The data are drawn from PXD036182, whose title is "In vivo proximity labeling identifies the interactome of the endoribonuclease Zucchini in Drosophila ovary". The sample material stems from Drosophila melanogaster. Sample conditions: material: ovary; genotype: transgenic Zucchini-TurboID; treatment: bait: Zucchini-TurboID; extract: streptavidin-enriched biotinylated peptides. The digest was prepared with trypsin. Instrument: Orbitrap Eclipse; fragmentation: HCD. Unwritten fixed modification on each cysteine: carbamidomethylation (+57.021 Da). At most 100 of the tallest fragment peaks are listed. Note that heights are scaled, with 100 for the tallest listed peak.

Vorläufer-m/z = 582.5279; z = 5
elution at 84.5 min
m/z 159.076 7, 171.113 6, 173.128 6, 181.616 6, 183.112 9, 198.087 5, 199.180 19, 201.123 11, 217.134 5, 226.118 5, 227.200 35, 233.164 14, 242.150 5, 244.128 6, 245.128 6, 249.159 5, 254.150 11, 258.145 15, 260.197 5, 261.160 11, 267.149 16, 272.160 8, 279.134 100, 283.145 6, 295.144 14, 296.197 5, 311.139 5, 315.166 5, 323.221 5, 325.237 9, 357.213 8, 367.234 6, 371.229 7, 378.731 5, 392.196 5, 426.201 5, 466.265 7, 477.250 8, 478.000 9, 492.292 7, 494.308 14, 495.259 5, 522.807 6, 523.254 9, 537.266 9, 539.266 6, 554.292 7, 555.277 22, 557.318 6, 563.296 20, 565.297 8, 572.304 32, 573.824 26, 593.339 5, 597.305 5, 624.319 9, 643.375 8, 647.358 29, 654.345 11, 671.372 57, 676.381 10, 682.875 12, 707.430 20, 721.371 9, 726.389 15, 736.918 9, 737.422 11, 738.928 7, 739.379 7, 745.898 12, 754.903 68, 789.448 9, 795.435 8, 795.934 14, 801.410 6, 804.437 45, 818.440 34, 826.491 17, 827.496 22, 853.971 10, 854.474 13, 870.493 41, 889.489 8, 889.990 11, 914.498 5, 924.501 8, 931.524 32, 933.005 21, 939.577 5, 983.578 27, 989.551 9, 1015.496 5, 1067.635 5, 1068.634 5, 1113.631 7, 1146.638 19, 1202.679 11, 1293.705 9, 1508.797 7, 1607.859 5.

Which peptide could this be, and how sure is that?
KDLTNVFLISAVVGSAFYIYGRPHLK
Match confidence: confident, 99%

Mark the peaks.
internal SA = 159.08, internal AV = 171.11, internal IS-28 = 173.13, internal IS-18 = 183.11, internal IS = 201.12, b2-18 = 226.12, internal FL-28 = 233.16, b2 = 244.13, internal ISA-18 = 254.15, internal SAV = 258.15, y2 = 260.20, internal FL = 261.16, internal ISA = 272.16, internal FY-28 = 283.15, internal FY = 311.14, internal TNV = 315.17, b3 = 357.21, internal ISAV = 371.23, b8^2 = 466.27, y8^2 = 492.29, y4 = 494.31, internal AFYI = 495.26, b9^2 = 522.81, b5-18 = 554.29, b5-17 = 555.28, b10-18^2 = 557.32, b5 = 572.30, y9^2 = 573.82, a6 = 643.38, y10^2 = 647.36, b6-17 = 654.35, b6 = 671.37, y11^2 = 682.88, y6 = 707.43, y12^2 = 726.39, y13-18^2 = 745.90, y13^2 = 754.90, y14-18^2 = 795.44, y14-18^2 13C = 795.93, b7-17 = 801.41, y14^2 = 804.44, b7 = 818.44, y15^2 = 853.97, y15^2 13C = 854.47, y7 = 870.49, y16^2 = 889.49, y16^2 13C = 889.99, b8-17 = 914.50, y17-17^2 = 924.50, b8 = 931.52, y17^2 = 933.01, y8 = 983.58, y18^2 = 989.55, b10-18 = 1113.63, y9 = 1146.64, b11 = 1202.68, y10 = 1293.71, y13 = 1508.80, y14 = 1607.86
Probably mixed in: RPFVIAAALQLGMSLR/3 at m/z 581.68, with y5 = 563.30, y6 = 676.38, b8 = 826.49, b9 = 939.58, b10 = 1067.64